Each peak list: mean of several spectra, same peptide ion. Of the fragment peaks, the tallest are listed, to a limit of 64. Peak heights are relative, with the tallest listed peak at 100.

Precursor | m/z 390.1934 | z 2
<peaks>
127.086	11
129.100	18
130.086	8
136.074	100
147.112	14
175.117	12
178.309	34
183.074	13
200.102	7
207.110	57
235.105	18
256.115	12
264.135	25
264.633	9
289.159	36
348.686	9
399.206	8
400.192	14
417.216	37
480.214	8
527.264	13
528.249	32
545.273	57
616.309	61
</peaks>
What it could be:
1. YAQQGGR [very strong, 99%]
Modifications: none; Organism: Escherichia coli
Marked peaks:
- immonium Y, 136.074
- y1, 175.117
- AQ internal, 200.102
- a2, 207.110
- b2, 235.105
- y3, 289.159
- y4-H2O, 399.206
- y4-NH3, 400.192
- y4, 417.216
- y5-NH3, 528.249
- y5, 545.273
- y6, 616.309

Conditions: organism=Escherichia coli. Fragmentation by HCD.